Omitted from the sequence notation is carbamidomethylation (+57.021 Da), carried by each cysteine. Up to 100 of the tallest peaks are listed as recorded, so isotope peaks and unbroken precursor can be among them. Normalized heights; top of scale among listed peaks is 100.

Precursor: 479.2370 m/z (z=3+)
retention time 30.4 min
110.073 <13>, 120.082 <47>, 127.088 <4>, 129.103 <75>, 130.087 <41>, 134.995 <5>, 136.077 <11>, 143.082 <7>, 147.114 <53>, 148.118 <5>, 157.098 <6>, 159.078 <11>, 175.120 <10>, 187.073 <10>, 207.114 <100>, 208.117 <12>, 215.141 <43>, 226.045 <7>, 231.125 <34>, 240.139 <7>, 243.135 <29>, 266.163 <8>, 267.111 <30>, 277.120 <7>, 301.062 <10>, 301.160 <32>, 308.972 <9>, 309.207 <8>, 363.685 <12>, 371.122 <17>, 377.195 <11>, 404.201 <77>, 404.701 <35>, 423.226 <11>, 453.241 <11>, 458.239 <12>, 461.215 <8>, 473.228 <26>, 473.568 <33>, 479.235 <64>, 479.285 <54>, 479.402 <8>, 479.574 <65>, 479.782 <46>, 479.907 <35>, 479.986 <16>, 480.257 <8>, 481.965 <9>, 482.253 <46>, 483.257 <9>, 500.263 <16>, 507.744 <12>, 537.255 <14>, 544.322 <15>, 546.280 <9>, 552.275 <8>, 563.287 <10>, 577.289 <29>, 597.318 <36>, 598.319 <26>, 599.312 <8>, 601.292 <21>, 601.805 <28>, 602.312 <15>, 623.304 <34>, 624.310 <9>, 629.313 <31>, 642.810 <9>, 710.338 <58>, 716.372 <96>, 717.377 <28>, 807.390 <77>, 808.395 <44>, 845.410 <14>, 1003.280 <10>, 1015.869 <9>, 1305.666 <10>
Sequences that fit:
- SFKHEPSAEFEK, 99%
Monoisotopic mass: 1434.6779 Da
Bonds covered: 9 of 11
Protein's organism: Homo sapiens
Order taken from the database: S1-F2, F10-E11
Peak assignments: 110.073 is imm H; 120.082 is imm F; 129.103 is y1-H2O; 130.087 is y1-NH3; 147.114 is y1; 148.118 is y1 M+1; 159.078 is int SA; 207.114 is a2; 208.117 is a2 M+1; 266.163 is int KH; 267.111 is int HE; 277.120 is int EF; 363.685 is b6++; 404.201 is y7++; 404.701 is y7++ M+1; 423.226 is y3; 473.228 is parent-H2O+++; 473.568 is parent-NH3+++; 479.235 is parent+++; 479.574 is parent+++ M+1; 479.907 is parent+++ M+2; 482.253 is b4-H2O; 483.257 is b4-H2O M+1; 500.263 is b4; 537.255 is y9++; 552.275 is y4; 601.292 is y10++; 623.304 is y5; 624.310 is y5 M+1; 629.313 is b5; 710.338 is y6; 807.390 is y7; 808.395 is y7 M+1

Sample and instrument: The analysed material came from Homo sapiens. The fragmentation method was HCD.